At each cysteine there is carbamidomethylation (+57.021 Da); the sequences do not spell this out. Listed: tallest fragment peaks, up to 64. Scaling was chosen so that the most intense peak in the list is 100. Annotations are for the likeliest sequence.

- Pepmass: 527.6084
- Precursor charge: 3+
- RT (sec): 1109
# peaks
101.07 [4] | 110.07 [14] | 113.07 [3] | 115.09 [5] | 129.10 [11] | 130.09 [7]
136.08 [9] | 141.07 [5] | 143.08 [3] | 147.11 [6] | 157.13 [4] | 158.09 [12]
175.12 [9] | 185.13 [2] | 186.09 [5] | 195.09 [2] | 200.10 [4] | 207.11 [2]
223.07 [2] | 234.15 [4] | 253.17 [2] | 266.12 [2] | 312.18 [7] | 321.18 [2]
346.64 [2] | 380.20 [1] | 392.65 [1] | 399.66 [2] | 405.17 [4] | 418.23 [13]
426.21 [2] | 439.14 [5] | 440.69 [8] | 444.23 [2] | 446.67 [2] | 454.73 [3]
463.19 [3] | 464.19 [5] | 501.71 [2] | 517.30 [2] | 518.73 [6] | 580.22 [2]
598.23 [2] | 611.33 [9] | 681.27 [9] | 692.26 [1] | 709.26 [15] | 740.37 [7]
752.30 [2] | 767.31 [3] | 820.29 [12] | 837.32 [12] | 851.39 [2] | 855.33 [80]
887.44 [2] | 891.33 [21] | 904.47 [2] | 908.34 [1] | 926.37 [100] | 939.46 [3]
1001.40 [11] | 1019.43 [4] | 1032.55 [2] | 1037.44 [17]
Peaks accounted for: 147.11 y_1, 234.15 y_2, 321.18 y_3, 418.23 y_4, 517.30 y_5, 186.09 b_2, 129.10 y_1-18, 130.09 y_1-17, 158.09 a_2, 110.07 H immonium
Leading candidate: NAAAAGHEKVDVPSSK
Est. probability: 90%
Modified residues: none | Elemental formula: C66H109N21O24 | Theoretical neutral mass: 1579.7954 Da | Precursor error: +5.0 ppm | Share of listed intensity explained: 15% | Bond coverage: 6 of 15 | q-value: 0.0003 | From protein: Small ribosomal subunit protein uS8 (rpsH, A0AA87NW18) | Protein positions: 16-31 | Observed mass: 1579.803 Da | Stretches of unproven order: N1-A2, A3-D11

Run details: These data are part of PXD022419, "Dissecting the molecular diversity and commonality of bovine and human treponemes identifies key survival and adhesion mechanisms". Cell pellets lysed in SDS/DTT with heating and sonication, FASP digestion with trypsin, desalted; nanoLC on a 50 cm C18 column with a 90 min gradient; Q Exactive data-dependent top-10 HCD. Experimental condition: material: cell pellet. The protease here was trypsin. Instrument of acquisition: Q Exactive.